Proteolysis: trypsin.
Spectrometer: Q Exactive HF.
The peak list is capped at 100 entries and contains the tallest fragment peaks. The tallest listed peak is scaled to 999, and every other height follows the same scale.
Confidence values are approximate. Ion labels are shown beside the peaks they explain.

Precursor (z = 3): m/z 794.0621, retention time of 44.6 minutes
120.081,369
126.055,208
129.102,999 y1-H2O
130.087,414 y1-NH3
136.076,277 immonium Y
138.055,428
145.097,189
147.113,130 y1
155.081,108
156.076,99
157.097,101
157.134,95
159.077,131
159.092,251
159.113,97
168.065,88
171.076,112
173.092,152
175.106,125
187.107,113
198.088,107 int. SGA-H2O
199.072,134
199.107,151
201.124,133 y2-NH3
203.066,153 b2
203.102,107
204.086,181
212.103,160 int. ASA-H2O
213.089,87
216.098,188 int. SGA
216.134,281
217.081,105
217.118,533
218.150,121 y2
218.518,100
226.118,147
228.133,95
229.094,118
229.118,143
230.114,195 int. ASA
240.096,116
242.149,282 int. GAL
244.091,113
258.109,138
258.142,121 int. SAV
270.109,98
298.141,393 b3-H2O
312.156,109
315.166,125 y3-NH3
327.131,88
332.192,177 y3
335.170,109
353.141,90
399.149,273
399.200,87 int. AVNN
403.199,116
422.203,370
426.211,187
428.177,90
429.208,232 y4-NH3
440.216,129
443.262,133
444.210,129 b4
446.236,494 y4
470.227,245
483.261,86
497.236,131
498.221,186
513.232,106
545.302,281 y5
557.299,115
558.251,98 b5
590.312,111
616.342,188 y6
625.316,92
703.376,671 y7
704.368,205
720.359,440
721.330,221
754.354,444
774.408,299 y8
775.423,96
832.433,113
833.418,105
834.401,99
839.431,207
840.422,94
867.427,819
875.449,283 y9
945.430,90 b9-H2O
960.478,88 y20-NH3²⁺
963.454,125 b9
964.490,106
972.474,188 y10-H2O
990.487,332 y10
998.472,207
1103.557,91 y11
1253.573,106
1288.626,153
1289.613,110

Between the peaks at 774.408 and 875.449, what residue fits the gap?
For a gap of 101.041, the match is threonine (T), with residue mass 101.048.

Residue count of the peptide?
Length: 24 residues.

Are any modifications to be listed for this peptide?
None.

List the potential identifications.
DSLQNYKGGVSGALDTASAVNNAK
How sure: very high, 99%
Next best: none in contention